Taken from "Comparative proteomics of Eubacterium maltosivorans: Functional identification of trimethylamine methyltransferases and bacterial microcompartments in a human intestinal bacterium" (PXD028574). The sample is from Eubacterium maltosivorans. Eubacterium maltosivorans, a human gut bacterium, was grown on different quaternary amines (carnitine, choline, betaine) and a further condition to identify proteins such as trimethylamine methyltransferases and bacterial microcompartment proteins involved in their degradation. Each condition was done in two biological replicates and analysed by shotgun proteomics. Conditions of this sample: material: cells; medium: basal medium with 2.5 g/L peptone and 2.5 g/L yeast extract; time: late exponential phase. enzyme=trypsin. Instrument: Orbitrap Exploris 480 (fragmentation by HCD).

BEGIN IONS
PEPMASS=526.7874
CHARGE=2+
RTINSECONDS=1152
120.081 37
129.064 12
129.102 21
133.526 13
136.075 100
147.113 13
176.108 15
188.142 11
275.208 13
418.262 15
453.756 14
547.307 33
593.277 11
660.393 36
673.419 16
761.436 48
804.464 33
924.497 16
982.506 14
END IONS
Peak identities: 147.113 -> y1+ +K | 418.262 -> y4+ +GTL | 547.307 -> y5+ +E | 660.393 -> y6+ +L | 761.436 -> y7+ +T | 924.497 -> y8+ +Y | 129.064 -> b2+ +AG | 129.102 -> y1-H2O+ | 453.756 -> y8-H2O++ | 136.075 -> Y immonium
Possible sequences:
  AGYTLEGTLK	0.90
Monoisotopic mass: 1051.5550 Da | Explained intensity: 65% | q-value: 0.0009 | Protein: N-acetyltransferase (CPZ25_007535, A0A4P9C750) | Taxon: Eubacterium maltosivorans | Neutral mass: 1051.560 Da | Order not fixed by the main ion series: A1-G2, G7-L9